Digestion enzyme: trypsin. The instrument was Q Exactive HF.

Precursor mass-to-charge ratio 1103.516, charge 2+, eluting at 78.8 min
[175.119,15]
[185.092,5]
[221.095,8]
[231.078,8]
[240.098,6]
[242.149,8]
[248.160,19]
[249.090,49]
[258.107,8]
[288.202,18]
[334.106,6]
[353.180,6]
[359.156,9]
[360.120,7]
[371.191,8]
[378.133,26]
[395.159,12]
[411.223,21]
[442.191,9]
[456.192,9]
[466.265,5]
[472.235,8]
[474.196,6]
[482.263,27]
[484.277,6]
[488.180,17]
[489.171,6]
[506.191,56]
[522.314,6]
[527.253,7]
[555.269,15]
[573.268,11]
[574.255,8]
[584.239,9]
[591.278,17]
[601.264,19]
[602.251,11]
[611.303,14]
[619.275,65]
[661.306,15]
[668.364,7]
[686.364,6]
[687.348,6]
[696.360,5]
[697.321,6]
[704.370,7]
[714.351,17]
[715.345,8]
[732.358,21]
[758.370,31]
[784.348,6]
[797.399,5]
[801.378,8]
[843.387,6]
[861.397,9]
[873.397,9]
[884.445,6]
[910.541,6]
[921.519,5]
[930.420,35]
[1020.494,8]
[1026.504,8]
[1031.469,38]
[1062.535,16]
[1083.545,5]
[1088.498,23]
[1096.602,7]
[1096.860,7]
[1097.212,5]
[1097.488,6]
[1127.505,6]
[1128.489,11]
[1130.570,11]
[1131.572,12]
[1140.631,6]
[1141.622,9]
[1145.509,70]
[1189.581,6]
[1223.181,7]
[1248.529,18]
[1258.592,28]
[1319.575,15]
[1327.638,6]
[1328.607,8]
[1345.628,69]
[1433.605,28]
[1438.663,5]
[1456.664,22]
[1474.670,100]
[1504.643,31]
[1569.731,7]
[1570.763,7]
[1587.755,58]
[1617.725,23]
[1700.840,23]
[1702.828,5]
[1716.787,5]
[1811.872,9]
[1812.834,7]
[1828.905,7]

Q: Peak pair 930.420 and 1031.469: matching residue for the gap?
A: Gap: 101.049 | Match: threonine (T) | Residue mass: 101.048

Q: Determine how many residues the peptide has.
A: 19 residues.

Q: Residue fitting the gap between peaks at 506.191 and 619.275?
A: The peaks are 113.084 apart, matching leucine or isoleucine (L/I) with residue mass 113.084.

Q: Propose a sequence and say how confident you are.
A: M(ox)TEQLIESINTGDFEAYTK 99%

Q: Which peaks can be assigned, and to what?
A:
m/z 248.160: y2
m/z 411.223: y3
m/z 482.263: y4
m/z 611.303: y5
m/z 758.370: y6
m/z 873.397: y7
m/z 930.420: y8
m/z 1031.469: y9
m/z 1145.509: y10
m/z 1258.592: y11
m/z 1345.628: y12
m/z 1474.670: y13
m/z 1587.755: y14
m/z 1700.840: y15
m/z 1828.905: y16
m/z 249.090: b2
m/z 378.133: b3
m/z 506.191: b4
m/z 619.275: b5
m/z 732.358: b6
m/z 861.397: b7
m/z 1127.505: y10-H2O
m/z 1128.489: y10-NH3
m/z 1328.607: y12-NH3
m/z 1456.664: y13-H2O
m/z 1569.731: y14-H2O
m/z 1811.872: y16-NH3
m/z 185.092: b2-CH4SO
m/z 231.078: b2-H2O
m/z 360.120: b3-H2O
m/z 442.191: b4-CH4SO
m/z 488.180: b4-H2O
m/z 601.264: b5-H2O
m/z 602.251: b5-NH3
m/z 668.364: b6-CH4SO
m/z 714.351: b6-H2O
m/z 797.399: b7-CH4SO
m/z 843.387: b7-H2O
m/z 221.095: a2
m/z 240.098: int(EQ-H2O)
m/z 242.149: int(QL)
m/z 258.107: int(EQ)
m/z 353.180: int(EQL-H2O)
m/z 359.156: int(TEQ)
m/z 371.191: int(EQL)
m/z 484.277: int(EQLI)
Probable second peptide in the scan: EFGGTVLANAC(cam)GPC(cam)IGQWDR [z=2] - y1 175.119, b6 591.278, y5 661.306, y9 1088.498, y10 1248.529, y12 1433.605, y13 1504.643, y14 1617.725, y15 1716.787